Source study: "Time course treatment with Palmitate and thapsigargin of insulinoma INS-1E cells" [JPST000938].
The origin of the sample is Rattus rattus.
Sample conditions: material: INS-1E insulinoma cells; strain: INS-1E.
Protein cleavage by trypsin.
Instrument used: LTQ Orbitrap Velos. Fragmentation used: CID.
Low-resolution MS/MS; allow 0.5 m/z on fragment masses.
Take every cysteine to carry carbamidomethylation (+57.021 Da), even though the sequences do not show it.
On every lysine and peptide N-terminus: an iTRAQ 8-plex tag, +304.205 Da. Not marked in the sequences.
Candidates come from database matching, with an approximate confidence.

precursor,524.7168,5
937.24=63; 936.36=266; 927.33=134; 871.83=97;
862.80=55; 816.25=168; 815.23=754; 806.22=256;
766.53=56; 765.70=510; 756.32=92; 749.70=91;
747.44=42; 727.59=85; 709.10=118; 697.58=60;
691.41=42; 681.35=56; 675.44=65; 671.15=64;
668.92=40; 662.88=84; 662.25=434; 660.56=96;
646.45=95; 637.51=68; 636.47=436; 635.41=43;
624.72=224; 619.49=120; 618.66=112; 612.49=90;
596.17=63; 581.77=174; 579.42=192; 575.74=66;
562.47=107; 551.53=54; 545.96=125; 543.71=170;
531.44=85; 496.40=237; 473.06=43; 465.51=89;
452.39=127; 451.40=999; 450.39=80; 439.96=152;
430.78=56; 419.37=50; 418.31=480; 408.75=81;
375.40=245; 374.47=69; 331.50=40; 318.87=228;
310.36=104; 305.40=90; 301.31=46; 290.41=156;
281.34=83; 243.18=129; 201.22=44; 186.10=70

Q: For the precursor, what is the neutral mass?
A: Neutral mass = 5 × (m/z − 1.00728) = 2618.548 Da.

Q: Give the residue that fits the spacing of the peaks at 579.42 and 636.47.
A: The spacing comes out at 57.05. That corresponds to glycine (G), residue mass 57.02.

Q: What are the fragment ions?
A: 451.40 y(1) | 815.23 b(12)++ | 765.70 b(11)++ | 418.31 b(1) | 636.47 y(3) | 936.36 b(14)++ | 806.22 b(12)-H2O++ | 375.40 y(4)++ | 496.40 y(6)++ | 318.87 y(3)++ | 579.42 y(2) | 290.41 y(2)++ | 439.96 y(5)++ | 927.33 b(14)-H2O++ | 452.39 y(1) isotope | 545.96 y(7)++ | 562.47 y(2)-NH3 | 871.83 b(13)++ | 660.56 b(9)++ | 646.45 b(3) | 749.70 y(4) | 531.44 b(2) | 637.51 y(3) isotope | 419.37 b(1) isotope | 747.44 b(4)

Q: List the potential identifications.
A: IIDTSLTRDPLVIELGQK 99%

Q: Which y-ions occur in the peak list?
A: y1, y2, y3, y4, y5, y6 and y7.